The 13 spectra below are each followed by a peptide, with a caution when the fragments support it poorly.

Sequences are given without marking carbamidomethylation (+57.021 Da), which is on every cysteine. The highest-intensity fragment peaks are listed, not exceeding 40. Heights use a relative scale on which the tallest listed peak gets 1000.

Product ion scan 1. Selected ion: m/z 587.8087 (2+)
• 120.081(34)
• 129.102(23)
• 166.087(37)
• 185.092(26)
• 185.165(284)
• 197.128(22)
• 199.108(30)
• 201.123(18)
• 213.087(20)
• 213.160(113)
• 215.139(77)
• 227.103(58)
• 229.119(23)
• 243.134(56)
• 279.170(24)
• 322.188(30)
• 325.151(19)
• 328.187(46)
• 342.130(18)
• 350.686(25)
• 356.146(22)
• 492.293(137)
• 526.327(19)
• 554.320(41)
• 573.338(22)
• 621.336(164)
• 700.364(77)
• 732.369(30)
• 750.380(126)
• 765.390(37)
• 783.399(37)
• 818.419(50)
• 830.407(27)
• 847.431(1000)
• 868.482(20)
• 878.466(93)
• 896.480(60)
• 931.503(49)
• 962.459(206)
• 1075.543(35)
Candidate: VLDPEEGIRF - high, 99%
Intensity explained: 77%
Protein's organism: Caenorhabditis elegans
Fragment matches:
- F immonium, 120.08
- y1, 166.09
- internal-DP-CO, 185.09
- a2, 185.17
- internal-PE-CO, 199.11
- internal-LD-CO, 201.12
- internal-DP, 213.09
- b2, 213.16
- internal-PE, 227.10
- internal-LD, 229.12
- y2, 322.19
- b3, 328.19
- internal-DPE, 342.13
- internal-PEE, 356.15
- y4, 492.29
- y5, 621.34
- y6-H2O, 732.37
- y6, 750.38
- y7-NH3, 830.41
- y7, 847.43
- y8, 962.46
- y9, 1075.54

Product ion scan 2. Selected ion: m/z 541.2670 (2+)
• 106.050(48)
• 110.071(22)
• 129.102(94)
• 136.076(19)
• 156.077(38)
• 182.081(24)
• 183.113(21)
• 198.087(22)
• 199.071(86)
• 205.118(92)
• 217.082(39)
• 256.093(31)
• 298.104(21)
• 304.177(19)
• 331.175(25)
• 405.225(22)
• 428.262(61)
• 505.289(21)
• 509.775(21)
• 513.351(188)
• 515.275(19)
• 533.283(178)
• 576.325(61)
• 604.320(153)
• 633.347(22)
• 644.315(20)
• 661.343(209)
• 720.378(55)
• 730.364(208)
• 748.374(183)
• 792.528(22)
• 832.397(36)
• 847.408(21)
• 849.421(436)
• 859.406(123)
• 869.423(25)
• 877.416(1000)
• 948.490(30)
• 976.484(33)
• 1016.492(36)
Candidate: RFTQAGSEVS - high, 99%
Intensity explained: 81%
Protein's organism: Caenorhabditis elegans
Fragment matches:
- y1, 106.05
- internal-SE-H2O, 199.07
- y2, 205.12
- internal-SE, 217.08
- b2, 304.18
- b6 2+, 331.18
- b3, 405.23
- a4, 505.29
- b4-H2O, 515.28
- b4, 533.28
- a5, 576.33
- b5, 604.32
- a6, 633.35
- b6-NH3, 644.32
- b6, 661.34
- a7, 720.38
- b7-H2O, 730.36
- b7, 748.37
- a8, 849.42
- b8-H2O, 859.41
- b8, 877.42
- a9, 948.49
- b9, 976.48

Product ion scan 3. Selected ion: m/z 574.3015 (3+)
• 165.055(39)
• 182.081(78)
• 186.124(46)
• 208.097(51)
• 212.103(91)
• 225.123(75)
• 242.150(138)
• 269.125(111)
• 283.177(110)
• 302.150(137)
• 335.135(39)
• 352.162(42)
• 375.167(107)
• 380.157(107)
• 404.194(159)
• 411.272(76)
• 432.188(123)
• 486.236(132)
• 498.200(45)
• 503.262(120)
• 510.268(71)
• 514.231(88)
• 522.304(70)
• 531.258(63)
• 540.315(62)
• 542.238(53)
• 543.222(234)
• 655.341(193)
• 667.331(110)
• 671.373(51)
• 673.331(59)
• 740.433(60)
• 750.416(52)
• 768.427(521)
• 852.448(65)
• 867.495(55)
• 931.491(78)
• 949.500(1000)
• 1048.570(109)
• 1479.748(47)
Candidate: IQGPNYVPGKKEDLY - high, 99%
Intensity explained: 54%
Protein's organism: Caenorhabditis elegans
Fragment matches:
- y1, 182.08
- b2-NH3, 225.12
- b2, 242.15
- internal-GPN, 269.13
- internal-PGK, 283.18
- internal-PNY, 375.17
- internal-PGKK, 411.27
- internal-GPNY, 432.19
- b5, 510.27
- internal-PGKKE, 540.32
- internal-PGKKED, 655.34
- y5, 667.33
- b6, 673.33
- y7, 852.45
- y8-H2O, 931.49
- y8, 949.50
- y9, 1048.57
- y13, 1479.75

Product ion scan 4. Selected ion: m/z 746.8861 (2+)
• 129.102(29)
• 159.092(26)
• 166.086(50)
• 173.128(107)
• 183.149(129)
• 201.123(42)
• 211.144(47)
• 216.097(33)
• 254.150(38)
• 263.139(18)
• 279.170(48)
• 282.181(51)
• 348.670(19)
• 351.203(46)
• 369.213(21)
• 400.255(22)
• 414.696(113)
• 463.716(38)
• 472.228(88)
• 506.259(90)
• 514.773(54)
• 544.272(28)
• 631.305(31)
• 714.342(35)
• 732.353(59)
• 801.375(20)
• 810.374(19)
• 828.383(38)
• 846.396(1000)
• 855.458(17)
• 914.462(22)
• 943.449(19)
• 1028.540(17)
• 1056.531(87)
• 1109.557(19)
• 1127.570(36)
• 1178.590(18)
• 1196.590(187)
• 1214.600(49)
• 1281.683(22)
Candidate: KGQETSTNPIASIF - high, 99%
Intensity explained: 84%
Protein's organism: Caenorhabditis elegans
Fragment matches:
- y1, 166.09
- internal-SI-CO, 173.13
- internal-PI-CO, 183.15
- internal-SI, 201.12
- internal-PI, 211.14
- internal-TN, 216.10
- y2, 279.17
- internal-PIA, 282.18
- internal-PIAS, 369.21
- b8-H2O 2+, 414.70
- b9-NH3 2+, 463.72
- b9 2+, 472.23
- b5, 544.27
- b6, 631.31
- b7-H2O, 714.34
- b7, 732.35
- b8-H2O, 828.38
- b8, 846.40
- b9, 943.45
- a10, 1028.54
- b10, 1056.53
- b11-H2O, 1109.56
- b11, 1127.57
- b12-H2O, 1196.59
- b12, 1214.60

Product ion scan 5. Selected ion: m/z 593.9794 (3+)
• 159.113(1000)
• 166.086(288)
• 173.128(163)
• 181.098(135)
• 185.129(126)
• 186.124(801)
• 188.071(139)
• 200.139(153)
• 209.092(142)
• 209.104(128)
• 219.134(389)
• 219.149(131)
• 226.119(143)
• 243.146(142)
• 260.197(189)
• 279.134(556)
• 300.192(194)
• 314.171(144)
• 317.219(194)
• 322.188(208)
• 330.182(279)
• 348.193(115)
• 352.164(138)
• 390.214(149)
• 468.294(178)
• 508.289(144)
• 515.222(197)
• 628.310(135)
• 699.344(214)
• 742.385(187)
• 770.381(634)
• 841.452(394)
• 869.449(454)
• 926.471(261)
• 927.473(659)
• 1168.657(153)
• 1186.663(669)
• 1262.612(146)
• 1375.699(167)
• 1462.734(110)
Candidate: SVIAHVDHGKSTLTDSL - low, 60% or another sequence or form - low, 40%
Fragment matches:
- a2, 159.11
- y2, 219.13
- b3, 300.19
- b5, 508.29
- y12-NH3 2+, 628.31
- y14-H2O, 1462.73

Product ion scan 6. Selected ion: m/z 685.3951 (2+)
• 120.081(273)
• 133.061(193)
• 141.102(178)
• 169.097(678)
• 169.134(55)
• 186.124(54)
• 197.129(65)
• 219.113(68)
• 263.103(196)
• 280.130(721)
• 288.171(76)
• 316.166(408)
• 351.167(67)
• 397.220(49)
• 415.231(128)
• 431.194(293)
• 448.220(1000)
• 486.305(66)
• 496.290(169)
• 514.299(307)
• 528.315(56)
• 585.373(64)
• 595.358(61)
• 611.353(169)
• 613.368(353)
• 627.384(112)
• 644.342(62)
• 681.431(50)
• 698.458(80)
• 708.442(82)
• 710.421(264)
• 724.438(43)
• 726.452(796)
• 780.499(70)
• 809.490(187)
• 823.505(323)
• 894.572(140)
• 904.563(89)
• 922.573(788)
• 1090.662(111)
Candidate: AGTGKVVLPVPAFN - high, 99%
Intensity explained: 87%
Protein's organism: Caenorhabditis elegans
Fragment matches:
- F immonium, 120.08
- y1, 133.06
- internal-PA-CO, 141.10
- internal-PA, 169.10
- internal-PV-CO, 169.13
- internal-GK, 186.12
- internal-PV, 197.13
- internal-AF, 219.11
- y2-NH3, 263.10
- y2, 280.13
- internal-PAF, 316.17
- y3, 351.17
- b5-H2O, 397.22
- b5, 415.23
- y4-NH3, 431.19
- y4, 448.22
- a6, 486.31
- b6-H2O, 496.29
- b6, 514.30
- a7, 585.37
- b7-H2O, 595.36
- b7, 613.37
- y6, 644.34
- a8, 698.46
- b8-H2O, 708.44
- b8, 726.45
- b9, 823.51
- b10-H2O, 904.56
- b10, 922.57
- b12, 1090.66

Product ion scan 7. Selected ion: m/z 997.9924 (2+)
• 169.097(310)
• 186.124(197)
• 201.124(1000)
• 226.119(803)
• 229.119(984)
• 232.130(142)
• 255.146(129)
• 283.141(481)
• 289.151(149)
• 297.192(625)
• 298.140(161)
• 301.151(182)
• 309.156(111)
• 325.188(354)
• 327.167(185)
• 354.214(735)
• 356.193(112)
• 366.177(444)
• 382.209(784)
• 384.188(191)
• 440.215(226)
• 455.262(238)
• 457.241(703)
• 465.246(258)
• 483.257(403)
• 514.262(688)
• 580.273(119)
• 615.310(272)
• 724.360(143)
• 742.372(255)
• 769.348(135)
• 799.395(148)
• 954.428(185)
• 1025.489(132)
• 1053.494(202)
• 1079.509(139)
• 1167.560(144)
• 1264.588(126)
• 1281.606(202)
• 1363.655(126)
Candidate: DLVDGKNGPEAANVTGPAGVN - high, 99%
Intensity explained: 65%
Protein's organism: Caenorhabditis elegans
Fragment matches:
- internal-PA, 169.10
- internal-GK, 186.12
- a2, 201.12
- internal-GPA, 226.12
- b2, 229.12
- y2, 232.13
- internal-GPAG, 283.14
- y3, 289.15
- internal-PEA, 298.14
- internal-DGK, 301.15
- internal-PAGV, 325.19
- internal-TGPA, 327.17
- internal-AANV, 356.19
- y5-NH3, 440.22
- y5, 457.24
- y6, 514.26
- y7, 615.31
- b7-H2O, 724.36
- b7, 742.37
- b8, 799.40
- b10, 1025.49
- b11-NH3, 1079.51
- b12, 1167.56
- b13-NH3, 1264.59
- b13, 1281.61
- b14-NH3, 1363.66

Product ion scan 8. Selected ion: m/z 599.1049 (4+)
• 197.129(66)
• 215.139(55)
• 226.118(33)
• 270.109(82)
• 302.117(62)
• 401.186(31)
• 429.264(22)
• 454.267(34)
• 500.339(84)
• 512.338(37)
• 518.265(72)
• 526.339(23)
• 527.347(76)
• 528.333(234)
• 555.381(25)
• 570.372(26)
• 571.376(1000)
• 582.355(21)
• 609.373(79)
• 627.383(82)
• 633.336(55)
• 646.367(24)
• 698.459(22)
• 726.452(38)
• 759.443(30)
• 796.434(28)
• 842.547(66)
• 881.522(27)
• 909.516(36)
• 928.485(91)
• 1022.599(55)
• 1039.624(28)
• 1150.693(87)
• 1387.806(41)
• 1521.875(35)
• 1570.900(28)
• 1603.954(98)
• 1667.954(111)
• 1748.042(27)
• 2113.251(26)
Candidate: KIGGIGTVPVGRVETGIIKPGM[Oxidation]VV - fairly high, 90%
Intensity explained: 23%
Protein's organism: Caenorhabditis elegans
Fragment matches:
- y5-CH4SO, 454.27
- y5, 518.27
- b6, 526.34
- b7-H2O, 609.37
- b7, 627.38
- a8, 698.46
- b8, 726.45
- y7, 759.44
- b16, 1521.88
- y15, 1570.90
- y16-CH4SO, 1603.95
- y16, 1667.95
- b18, 1748.04
- b22-CH4SO, 2113.25

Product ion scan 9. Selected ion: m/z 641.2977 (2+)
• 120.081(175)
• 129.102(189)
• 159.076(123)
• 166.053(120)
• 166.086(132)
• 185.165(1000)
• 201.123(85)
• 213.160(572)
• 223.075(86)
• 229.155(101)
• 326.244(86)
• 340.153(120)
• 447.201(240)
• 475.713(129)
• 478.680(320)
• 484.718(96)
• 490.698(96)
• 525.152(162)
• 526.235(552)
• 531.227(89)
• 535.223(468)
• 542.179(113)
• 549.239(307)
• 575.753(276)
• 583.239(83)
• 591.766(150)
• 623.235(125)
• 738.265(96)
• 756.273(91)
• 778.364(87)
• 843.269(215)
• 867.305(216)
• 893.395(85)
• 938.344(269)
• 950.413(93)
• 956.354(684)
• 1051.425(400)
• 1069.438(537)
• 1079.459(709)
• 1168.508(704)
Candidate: VIIAEDVDGEAL plus a calcium ion in place of two protons (+37.947 Da), site not determined - fairly high, 90%
Fragment matches:
- a2, 185.17
- b2, 213.16
- b3, 326.24
- y7-H2O, 738.27
- y7, 756.27
- b7, 778.36
- y8-H2O, 867.31
- b8, 893.40
- y9-H2O, 938.34
- b9, 950.41
- y9, 956.35
- y10-H2O, 1051.43
- y10, 1069.44
- b10, 1079.46

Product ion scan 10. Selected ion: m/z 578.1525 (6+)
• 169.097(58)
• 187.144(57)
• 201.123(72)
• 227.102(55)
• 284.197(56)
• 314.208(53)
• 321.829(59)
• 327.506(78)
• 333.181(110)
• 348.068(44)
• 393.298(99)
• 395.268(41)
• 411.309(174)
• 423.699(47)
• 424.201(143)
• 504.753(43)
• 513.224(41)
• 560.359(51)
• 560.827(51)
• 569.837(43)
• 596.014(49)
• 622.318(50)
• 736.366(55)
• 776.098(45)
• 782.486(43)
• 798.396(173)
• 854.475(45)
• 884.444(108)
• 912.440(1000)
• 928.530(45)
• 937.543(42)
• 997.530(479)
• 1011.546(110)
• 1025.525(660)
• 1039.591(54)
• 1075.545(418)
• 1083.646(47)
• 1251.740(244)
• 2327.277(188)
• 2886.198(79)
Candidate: RDGRGAGQNIIPASTGAAKAVGKVIPELNGKLTGM[Oxidation] - low, 60% or another sequence or form - low, 40%
Fragment matches:
- internal-PA, 169.10
- internal-PE, 227.10
- internal-IIPA, 395.27
- b10-NH3 2+, 504.75
- y6, 622.32
- y7, 736.37
- y24 3+, 776.10
- b8, 798.40
- a9, 884.44
- b9, 912.44
- a10, 997.53
- y10-CH4SO, 1011.55
- b10, 1025.53
- y10, 1075.55

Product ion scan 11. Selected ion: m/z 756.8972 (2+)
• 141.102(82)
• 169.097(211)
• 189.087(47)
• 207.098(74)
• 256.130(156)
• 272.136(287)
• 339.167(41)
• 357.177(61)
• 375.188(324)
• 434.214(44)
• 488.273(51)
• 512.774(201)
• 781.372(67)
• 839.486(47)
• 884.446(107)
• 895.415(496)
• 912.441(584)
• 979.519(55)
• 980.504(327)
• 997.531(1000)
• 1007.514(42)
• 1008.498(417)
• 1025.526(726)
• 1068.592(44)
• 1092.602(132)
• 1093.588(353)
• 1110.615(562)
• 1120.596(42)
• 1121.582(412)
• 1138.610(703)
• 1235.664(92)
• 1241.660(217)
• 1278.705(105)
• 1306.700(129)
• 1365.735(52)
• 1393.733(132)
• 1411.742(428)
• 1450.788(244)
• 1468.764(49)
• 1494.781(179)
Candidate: RDGRGAGQNIIPAST - high, 99%
Intensity explained: 77%
Fragment matches:
- internal-PA-CO, 141.10
- internal-PA, 169.10
- y2-H2O, 189.09
- y2, 207.10
- internal-PAS, 256.13
- b2, 272.14
- y4-H2O, 357.18
- y4, 375.19
- y5, 488.27
- b8-NH3, 781.37
- a9, 884.45
- b9-NH3, 895.42
- b9, 912.44
- a10, 997.53
- b10-H2O, 1007.51
- b10-NH3, 1008.50
- b10, 1025.53
- a11, 1110.62
- b11-H2O, 1120.60
- b11-NH3, 1121.58
- b11, 1138.61
- b12, 1235.66
- y13, 1241.66
- a13, 1278.71
- b13, 1306.70
- a14, 1365.74
- b14, 1393.73

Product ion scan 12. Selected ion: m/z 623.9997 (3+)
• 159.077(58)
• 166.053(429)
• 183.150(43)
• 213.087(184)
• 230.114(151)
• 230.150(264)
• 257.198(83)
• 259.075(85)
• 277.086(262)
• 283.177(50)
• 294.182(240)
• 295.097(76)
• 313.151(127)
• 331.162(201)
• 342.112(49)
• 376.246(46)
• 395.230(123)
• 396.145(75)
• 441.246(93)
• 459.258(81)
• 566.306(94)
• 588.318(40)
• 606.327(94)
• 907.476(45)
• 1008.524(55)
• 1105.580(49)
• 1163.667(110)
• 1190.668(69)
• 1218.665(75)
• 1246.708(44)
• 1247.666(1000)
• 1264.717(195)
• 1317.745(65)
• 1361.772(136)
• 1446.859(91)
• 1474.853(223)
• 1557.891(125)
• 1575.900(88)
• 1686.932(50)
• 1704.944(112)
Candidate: KKHGDKRVVDTPITEM[Oxidation] - high, 99%
Intensity explained: 41%
Protein's organism: Caenorhabditis elegans
Fragment matches:
- y1, 166.05
- b2, 257.20
- y2-H2O, 277.09
- y2, 295.10
- b3-H2O, 376.25
- y3, 396.15
- b5, 566.31
- b10, 1163.67
- b11-H2O, 1246.71
- b11, 1264.72
- b12, 1361.77
- a13, 1446.86
- b13, 1474.85
- b14-H2O, 1557.89
- b14, 1575.90
- b15-H2O, 1686.93
- b15, 1704.94

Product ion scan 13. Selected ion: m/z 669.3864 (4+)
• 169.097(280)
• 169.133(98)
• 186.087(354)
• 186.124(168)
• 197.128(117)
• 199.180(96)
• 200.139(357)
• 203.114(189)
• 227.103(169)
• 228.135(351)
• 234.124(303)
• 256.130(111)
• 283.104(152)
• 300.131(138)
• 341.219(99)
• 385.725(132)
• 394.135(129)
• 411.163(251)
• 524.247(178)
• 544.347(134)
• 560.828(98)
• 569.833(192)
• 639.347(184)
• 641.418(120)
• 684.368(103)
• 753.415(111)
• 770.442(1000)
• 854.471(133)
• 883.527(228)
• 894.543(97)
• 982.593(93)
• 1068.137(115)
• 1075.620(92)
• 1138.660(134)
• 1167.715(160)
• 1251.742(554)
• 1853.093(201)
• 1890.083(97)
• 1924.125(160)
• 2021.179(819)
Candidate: GAGQNIIPASTGAAKAVGKVIPELNGKL - fairly high, 90%
Intensity explained: 67%
Fragment matches:
- internal-PA, 169.10
- b3, 186.09
- internal-GK, 186.12
- internal-AK, 200.14
- internal-PE, 227.10
- internal-NI, 228.14
- internal-PAS, 256.13
- internal-GQN, 300.13
- internal-NII, 341.22
- y7 2+, 385.73
- b5-NH3, 411.16
- b6-NH3, 524.25
- y5, 544.35
- internal-PELNGK, 639.35
- y7-NH3, 753.42
- y7, 770.44
- y8, 883.53
- y9, 982.59
- y11, 1167.72
- y19, 1853.09
- y20, 1924.13
- y21, 2021.18

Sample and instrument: The sample was obtained from Caenorhabditis elegans. Protease for the digest: chymotrypsin.